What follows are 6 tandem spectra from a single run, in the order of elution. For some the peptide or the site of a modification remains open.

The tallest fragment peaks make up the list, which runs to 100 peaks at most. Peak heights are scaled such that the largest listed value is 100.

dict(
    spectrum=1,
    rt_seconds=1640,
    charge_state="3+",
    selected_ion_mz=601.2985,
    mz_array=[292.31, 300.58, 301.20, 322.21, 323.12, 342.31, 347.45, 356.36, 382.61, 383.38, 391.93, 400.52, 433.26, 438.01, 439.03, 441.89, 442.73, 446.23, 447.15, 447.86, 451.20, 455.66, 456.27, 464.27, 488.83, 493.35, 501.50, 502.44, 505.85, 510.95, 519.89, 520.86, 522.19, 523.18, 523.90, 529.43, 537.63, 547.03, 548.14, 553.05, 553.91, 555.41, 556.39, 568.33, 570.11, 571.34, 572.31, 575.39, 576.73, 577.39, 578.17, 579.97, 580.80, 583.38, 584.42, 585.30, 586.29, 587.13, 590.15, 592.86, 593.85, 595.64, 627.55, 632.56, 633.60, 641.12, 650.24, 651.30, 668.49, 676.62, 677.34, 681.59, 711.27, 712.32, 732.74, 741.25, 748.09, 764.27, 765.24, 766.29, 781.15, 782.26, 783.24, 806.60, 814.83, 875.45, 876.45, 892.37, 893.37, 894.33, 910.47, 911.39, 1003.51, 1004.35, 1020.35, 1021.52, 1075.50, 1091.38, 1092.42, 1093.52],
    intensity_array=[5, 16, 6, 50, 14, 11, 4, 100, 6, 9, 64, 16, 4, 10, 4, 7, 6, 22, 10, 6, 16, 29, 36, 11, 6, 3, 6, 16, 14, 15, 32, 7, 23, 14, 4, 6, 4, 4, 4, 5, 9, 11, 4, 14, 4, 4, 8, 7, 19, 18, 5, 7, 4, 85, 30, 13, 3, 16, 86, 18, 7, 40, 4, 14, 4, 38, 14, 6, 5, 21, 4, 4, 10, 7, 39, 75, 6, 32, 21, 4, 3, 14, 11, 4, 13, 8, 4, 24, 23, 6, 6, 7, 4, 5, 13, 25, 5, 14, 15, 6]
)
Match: [+229.1629]-SEHQAQQNQAEFR (confident)
Modified residues: a TMT 6/10/11-plex tag on the N-terminus; Elemental formula: C72[13C]4H117N24[15N]O26; Monoisotopic mass: 1800.8706 Da; Precursor neutral mass: 1800.874 Da; Order not shown by the fragments: S1-E2
Marked peaks:
| m/z | ion |
|---|---|
| 322.21 | y2 |
| 356.36 | b4++ |
| 391.93 | b5++ |
| 446.23 | b2 |
| 451.20 | y3 |
| 455.66 | b6++ |
| 510.95 | y8++ or b7-H2O++ |
| 519.89 | b7++ |
| 522.19 | y4 |
| 576.73 | b8++ |
| 583.38 | b3 |
| 584.42 | b3 isotope |
| 595.64 | prec-H2O+++ |
| 641.12 | b9++ |
| 650.24 | y5 |
| 651.30 | y5 isotope |
| 676.62 | b10++ |
| 711.27 | b4 |
| 741.25 | b11++ |
| 764.27 | y6 |
| 782.26 | b5 |
| 814.83 | b12++ |
| 892.37 | y7 |
| 910.47 | b6 |
| 1091.38 | y9 |

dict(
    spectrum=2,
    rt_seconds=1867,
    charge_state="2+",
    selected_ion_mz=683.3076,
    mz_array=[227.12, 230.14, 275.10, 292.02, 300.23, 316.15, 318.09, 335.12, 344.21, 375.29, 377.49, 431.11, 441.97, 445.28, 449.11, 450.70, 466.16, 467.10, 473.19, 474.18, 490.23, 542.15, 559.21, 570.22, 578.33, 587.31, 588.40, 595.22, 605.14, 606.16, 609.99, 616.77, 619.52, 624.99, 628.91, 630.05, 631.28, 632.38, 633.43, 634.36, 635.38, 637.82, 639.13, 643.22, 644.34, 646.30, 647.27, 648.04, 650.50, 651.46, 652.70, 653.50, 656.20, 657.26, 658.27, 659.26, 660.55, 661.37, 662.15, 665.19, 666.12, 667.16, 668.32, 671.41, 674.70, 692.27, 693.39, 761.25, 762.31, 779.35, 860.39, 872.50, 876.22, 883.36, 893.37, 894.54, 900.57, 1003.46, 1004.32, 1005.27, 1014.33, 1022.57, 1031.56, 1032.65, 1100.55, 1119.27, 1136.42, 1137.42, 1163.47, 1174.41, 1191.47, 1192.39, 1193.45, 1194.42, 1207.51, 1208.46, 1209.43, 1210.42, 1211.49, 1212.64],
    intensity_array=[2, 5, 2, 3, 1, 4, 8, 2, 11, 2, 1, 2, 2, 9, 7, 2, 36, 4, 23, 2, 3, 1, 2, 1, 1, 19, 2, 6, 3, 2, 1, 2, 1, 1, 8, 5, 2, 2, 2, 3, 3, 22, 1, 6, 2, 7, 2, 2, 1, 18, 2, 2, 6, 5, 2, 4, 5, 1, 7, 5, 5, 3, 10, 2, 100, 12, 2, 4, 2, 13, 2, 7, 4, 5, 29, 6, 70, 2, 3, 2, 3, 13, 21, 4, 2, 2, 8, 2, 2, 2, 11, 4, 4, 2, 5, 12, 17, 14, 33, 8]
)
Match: [+229.1629]-NENSPEMC[+57.0215]R (confident)
Modified residues: a TMT 6/10/11-plex tag on the N-terminus and carbamidomethylation on C8; Elemental formula: C50[13C]4H89N16[15N]O20S2; Monoisotopic mass: 1364.6016 Da; Precursor neutral mass: 1364.601 Da; Order not shown by the fragments: none
Marked peaks:
| m/z | ion |
|---|---|
| 316.15 | a1 |
| 318.09 | y2-NH3 |
| 344.21 | b1 |
| 445.28 | a2 |
| 449.11 | y3-NH3 |
| 466.16 | y3 |
| 467.10 | y3 isotope |
| 473.19 | b2 |
| 474.18 | b2 isotope |
| 587.31 | b3 |
| 588.40 | b3 isotope |
| 595.22 | y4 |
| 646.30 | a4 |
| 674.70 | prec-H2O++ |
| 692.27 | y5 |
| 693.39 | y5 isotope |
| 761.25 | y6-H2O |
| 779.35 | y6 |
| 883.36 | b6-NH3 |
| 893.37 | y7 |
| 894.54 | y7 isotope |
| 900.57 | b6 |
| 1003.46 | a7 |
| 1004.32 | y8-H2O |
| 1005.27 | y8-H2O isotope |
| 1022.57 | y8 |
| 1031.56 | b7 |
| 1032.65 | b7 isotope |
| 1163.47 | a8 |
| 1191.47 | b8 |
| 1192.39 | b8 isotope |

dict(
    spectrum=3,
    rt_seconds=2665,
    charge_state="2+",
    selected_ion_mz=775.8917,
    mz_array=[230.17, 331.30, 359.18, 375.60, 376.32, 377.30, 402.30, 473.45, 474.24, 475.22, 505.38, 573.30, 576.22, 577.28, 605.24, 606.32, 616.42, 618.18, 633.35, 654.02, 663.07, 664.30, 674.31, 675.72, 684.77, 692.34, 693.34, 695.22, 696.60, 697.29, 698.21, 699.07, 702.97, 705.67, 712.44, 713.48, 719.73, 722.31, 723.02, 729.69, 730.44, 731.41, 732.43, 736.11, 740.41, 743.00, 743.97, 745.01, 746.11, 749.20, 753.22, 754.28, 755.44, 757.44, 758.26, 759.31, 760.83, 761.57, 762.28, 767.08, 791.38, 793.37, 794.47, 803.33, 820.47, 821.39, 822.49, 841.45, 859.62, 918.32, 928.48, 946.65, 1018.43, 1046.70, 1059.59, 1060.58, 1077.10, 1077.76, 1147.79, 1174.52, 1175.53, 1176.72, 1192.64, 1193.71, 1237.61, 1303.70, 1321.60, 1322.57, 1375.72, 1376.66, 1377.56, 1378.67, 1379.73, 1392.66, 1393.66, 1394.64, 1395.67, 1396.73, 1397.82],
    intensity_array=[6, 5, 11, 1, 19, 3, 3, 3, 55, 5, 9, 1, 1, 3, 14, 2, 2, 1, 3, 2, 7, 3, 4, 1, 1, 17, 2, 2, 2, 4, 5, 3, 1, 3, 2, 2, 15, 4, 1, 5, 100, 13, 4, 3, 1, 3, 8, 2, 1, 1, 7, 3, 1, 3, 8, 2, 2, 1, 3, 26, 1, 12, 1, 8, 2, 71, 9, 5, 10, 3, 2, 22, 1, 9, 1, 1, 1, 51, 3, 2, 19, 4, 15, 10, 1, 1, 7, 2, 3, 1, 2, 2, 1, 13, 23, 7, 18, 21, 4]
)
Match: [+229.1629]-EDMSEPQEK[+229.1629] (confident)
Modified residues: a TMT 6/10/11-plex tag on the N-terminus and a TMT 6/10/11-plex tag on K9; Elemental formula: C59[13C]8H109N13[15N]2O24S; Monoisotopic mass: 1549.7700 Da; Precursor neutral mass: 1549.769 Da; Order not shown by the fragments: none
Marked peaks:
| m/z | ion |
|---|---|
| 331.30 | a1 |
| 359.18 | b1 |
| 376.32 | y1 |
| 377.30 | y1 isotope |
| 474.24 | b2 |
| 475.22 | b2 isotope |
| 505.38 | y2 |
| 577.28 | a3 |
| 605.24 | b3 |
| 606.32 | b3 isotope |
| 616.42 | y3-NH3 |
| 633.35 | y3 |
| 674.31 | b4-H2O |
| 692.34 | b4 |
| 693.34 | b4 isotope |
| 712.44 | y4-H2O |
| 730.44 | y4 |
| 731.41 | y4 isotope |
| 767.08 | prec-H2O++ |
| 793.37 | a5 |
| 803.33 | b5-H2O |
| 821.39 | b5 |
| 822.49 | b5 isotope |
| 841.45 | y5-H2O |
| 859.62 | y5 |
| 918.32 | b6 |
| 946.65 | y6 |
| 1046.70 | b7 |
| 1077.76 | y7 |
| 1175.53 | b8 |
| 1176.72 | b8 isotope |
| 1192.64 | y8 |
| 1193.71 | y8 isotope |

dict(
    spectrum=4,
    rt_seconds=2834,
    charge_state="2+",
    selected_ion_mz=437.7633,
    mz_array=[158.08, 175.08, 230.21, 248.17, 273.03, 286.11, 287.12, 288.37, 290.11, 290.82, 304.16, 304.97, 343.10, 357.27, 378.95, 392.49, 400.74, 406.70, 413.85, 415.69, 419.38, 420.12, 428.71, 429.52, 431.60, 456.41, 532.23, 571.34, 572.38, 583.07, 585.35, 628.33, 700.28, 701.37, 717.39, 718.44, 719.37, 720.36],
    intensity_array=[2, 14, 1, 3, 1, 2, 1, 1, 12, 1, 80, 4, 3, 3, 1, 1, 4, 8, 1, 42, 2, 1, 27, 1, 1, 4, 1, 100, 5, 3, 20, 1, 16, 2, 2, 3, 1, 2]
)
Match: not identified
Precursor neutral mass: 873.512 Da

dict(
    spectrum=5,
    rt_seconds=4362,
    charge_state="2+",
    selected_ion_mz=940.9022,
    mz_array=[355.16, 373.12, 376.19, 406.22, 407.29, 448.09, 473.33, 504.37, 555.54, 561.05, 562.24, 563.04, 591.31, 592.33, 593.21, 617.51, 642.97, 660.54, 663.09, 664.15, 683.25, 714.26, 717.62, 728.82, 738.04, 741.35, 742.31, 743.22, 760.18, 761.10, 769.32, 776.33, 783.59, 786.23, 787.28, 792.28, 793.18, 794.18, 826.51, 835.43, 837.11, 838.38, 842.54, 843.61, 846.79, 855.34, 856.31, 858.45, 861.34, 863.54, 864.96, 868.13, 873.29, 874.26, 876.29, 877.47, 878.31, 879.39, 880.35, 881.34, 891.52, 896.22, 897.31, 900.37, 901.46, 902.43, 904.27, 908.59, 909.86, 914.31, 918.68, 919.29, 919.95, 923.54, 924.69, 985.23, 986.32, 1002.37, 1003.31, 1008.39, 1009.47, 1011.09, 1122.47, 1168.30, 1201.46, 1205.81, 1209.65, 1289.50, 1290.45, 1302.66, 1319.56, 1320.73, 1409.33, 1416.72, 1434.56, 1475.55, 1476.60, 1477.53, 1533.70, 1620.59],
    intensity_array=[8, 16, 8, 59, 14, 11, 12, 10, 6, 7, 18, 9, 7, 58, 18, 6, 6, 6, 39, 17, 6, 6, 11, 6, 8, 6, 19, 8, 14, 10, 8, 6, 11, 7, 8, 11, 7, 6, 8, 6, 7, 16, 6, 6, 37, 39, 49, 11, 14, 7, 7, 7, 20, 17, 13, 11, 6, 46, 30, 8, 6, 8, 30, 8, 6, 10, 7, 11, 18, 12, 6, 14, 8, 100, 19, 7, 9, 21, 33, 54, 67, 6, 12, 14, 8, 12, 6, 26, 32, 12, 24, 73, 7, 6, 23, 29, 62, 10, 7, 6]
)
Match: [+42.0106]-M[+15.9949]EENPTLESEAWGSSR (confident)
Modified residues: acetylation on the N-terminus and oxidation on M1; Elemental formula: C77H117N21O32S; Monoisotopic mass: 1879.7894 Da; Precursor neutral mass: 1879.790 Da; Order not shown by the fragments: P5-T6, G13-R16
Marked peaks:
| m/z | ion |
|---|---|
| 406.22 | y4 |
| 407.29 | y4 isotope |
| 448.09 | b3 |
| 562.24 | b4 |
| 592.33 | y5 |
| 593.21 | y5 isotope |
| 663.09 | y6 |
| 664.15 | y6 isotope |
| 742.31 | b6-H2O |
| 760.18 | b6 |
| 792.28 | y7 |
| 846.79 | y15++ |
| 855.34 | b7-H2O |
| 856.31 | b7-NH3 |
| 861.34 | y8-H2O |
| 873.29 | b7 |
| 879.39 | y8 |
| 880.35 | y8 isotope |
| 1002.37 | b8 |
| 1008.39 | y9 |
| 1201.46 | b10-NH3 |
| 1289.50 | b11 |
| 1319.56 | y12 |
| 1475.55 | b12 |

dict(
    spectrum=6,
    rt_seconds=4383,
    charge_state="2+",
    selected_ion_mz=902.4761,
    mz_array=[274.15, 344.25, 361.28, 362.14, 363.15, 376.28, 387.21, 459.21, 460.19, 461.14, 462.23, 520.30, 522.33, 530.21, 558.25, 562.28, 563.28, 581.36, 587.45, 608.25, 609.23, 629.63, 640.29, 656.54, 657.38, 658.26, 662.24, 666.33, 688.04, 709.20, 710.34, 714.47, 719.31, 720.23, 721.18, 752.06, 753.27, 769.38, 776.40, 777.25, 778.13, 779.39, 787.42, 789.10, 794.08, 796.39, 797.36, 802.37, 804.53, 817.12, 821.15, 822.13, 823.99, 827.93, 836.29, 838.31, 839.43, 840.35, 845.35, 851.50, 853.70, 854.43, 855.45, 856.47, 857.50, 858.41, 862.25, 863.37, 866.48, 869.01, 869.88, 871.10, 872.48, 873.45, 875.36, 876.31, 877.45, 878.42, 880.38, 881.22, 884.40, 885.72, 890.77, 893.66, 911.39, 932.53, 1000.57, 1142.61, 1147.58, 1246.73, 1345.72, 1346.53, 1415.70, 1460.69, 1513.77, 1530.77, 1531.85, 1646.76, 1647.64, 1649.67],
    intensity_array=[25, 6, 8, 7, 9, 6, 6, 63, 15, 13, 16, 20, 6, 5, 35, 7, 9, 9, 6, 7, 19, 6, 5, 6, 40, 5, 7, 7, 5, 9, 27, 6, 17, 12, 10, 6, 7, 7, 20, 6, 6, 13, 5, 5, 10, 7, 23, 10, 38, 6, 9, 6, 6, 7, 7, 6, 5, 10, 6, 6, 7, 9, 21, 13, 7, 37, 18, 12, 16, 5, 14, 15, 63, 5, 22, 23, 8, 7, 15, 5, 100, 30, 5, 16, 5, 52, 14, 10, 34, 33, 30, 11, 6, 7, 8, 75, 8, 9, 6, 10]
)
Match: [+229.1629]-NDVVFQPISGEDVR (confident)
Modified residues: a TMT 6/10/11-plex tag on the N-terminus; Elemental formula: C76[13C]4H127N20[15N]O26; Monoisotopic mass: 1802.9366 Da; Precursor neutral mass: 1802.938 Da; Order not shown by the fragments: P7-I8, S9-E11, V13-R14
Marked peaks:
| m/z | ion |
|---|---|
| 274.15 | y2 |
| 344.25 | b1 |
| 459.21 | b2 |
| 460.19 | b2 isotope |
| 558.25 | b3 |
| 640.29 | b4-NH3 |
| 657.38 | b4 |
| 658.26 | b4 isotope |
| 662.24 | y6 |
| 776.40 | a5 |
| 787.42 | b5-NH3 |
| 804.53 | b5 |
| 854.43 | y8-H2O |
| 855.45 | y8-NH3 |
| 856.47 | y8-NH3 isotope |
| 872.48 | y8 |
| 873.45 | y8 isotope |
| 893.66 | prec-H2O++ |
| 932.53 | b6 |
| 1000.57 | y9 |
| 1142.61 | b8 |
| 1147.58 | y10 |
| 1246.73 | y11 |
| 1345.72 | y12 |
| 1346.53 | y12 isotope |
| 1415.70 | b11 |
| 1460.69 | y13 |
| 1513.77 | b12-NH3 |
| 1530.77 | b12 |
| 1531.85 | b12 isotope |

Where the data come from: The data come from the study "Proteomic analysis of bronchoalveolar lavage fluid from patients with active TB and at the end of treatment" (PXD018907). The sample analysed here came from Homo sapiens. Exploratory study of the host proteome in bronchoalveolar lavage fluid supernatant from tuberculosis patients, comparing active pretreatment TB cases with clinically cured patients at the end of standard 6-month therapy (one of whom later relapsed). All ten patient samples were multiplexed in a single TMT 10-plex set and fractionated into 10 fractions before LC-MS. BALF supernatant filtered, concentrated, albumin/IgG depleted, acetone precipitated, FASP trypsin digestion, TMT 10-plex labelling, pooled, C18 StageTip high-pH fractionation (10 fractions); nanoLC C18, Orbitrap Fusion Lumos, positive DDA SPS-MS3. Sample conditions: material: bronchoalveolar lavage fluid supernatant; mixed groups: active TB pretreatment and end of treatment in one TMT set; extract: albumin and IgG depleted, C18 StageTip fractionated peptides; fraction: fraction 1. The digestion used trypsin. The measurements used Orbitrap Fusion Lumos as the mass spectrometer and CID for fragmentation. Fragments were measured at unit resolution, so match them within 0.5 m/z.